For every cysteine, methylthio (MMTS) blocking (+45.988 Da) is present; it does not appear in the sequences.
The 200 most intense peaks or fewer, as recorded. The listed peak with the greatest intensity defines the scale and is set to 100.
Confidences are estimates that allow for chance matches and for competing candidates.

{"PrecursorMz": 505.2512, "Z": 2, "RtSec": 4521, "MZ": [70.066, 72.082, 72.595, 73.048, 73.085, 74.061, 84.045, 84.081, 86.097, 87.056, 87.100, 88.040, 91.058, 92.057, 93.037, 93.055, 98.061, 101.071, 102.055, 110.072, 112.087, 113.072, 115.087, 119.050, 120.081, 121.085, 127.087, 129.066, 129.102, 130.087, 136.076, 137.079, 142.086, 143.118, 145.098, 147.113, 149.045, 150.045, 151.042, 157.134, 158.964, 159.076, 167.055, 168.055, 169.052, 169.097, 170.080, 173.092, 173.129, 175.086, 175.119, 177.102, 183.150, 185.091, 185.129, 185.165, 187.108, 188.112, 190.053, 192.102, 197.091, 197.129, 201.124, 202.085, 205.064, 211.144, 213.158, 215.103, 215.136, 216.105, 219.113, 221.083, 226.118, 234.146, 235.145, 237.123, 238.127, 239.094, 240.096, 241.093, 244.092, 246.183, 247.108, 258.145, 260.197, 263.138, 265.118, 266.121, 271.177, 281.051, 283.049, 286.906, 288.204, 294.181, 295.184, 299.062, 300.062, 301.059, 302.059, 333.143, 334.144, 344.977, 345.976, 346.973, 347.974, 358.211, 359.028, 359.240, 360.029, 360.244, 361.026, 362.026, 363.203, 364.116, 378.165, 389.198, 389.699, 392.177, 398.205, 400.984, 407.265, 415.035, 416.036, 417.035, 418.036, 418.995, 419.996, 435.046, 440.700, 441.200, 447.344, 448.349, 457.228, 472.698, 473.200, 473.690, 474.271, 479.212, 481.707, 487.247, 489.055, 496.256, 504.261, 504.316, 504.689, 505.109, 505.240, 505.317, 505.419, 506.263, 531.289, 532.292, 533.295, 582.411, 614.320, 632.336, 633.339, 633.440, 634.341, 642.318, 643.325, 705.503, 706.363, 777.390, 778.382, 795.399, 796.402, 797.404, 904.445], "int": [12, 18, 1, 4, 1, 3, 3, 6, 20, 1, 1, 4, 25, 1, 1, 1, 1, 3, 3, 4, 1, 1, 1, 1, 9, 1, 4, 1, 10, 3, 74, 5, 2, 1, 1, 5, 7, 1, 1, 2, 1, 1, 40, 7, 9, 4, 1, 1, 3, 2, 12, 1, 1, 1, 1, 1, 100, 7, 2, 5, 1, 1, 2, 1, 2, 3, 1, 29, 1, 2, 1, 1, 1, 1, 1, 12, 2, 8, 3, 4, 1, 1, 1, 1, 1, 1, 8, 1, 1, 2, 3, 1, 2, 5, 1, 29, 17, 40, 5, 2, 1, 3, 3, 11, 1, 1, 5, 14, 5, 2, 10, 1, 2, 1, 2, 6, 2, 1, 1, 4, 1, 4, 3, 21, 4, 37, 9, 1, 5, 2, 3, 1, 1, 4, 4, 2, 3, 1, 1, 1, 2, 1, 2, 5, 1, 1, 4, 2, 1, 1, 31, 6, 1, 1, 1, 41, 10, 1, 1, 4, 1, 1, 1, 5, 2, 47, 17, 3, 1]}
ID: DVYTGDALR (near certain, 99%)
PTMs: none
Molecular formula: C43H68N12O16
Calculated mass: 1008.4876 Da
Error: +0.2 ppm
Share of listed intensity explained: 50%
Bond coverage: 7 of 8
Order taken from the database: D1-V2
Fragment ions:
  72.082 Imm-V
  73.085 Imm-V M+1
  74.061 Imm-T
  86.097 Imm-L/I
  87.100 Imm-L/I M+1
  88.040 a1
  112.087 Imm-R-17
  136.076 Imm-Y
  137.079 Imm-Y M+1
  157.134 AL-28 internal
  159.076 TG internal
  175.119 y1
  185.129 AL internal
  187.108 a2
  188.112 a2 M+1
  197.091 b2-18
  215.103 b2
  216.105 b2 M+1
  235.145 VY-28 internal
  237.123 YT-28 internal
  238.127 YT-28 internal M+1
  244.092 GDA internal
  247.108 YT-18 internal
  263.138 VY internal
  265.118 YT internal
  266.121 YT internal M+1
  271.177 y2-17
  288.204 y2
  359.240 y3
  360.244 y3 M+1
  378.165 b3
  389.198 y7-18^2+
  389.699 y7-18^2+ M+1
  398.205 y7^2+
  474.271 y4
  479.212 b4
  531.289 y5
  532.292 y5 M+1
  533.295 y5 M+2
  614.320 y6-18
  632.336 y6
  633.339 y6 M+1
  634.341 y6 M+2
  777.390 y7-18
  795.399 y7
  796.402 y7 M+1
  797.404 y7 M+2

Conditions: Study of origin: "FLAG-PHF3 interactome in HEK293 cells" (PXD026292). Species sampled: Homo sapiens. Recorded for this sample: strain: HEK293T; material: cells (anti-FLAG immunoprecipitate); time: 48 h after transfection. Digest: trypsin. Fragmentation: HCD; instrument: Q Exactive.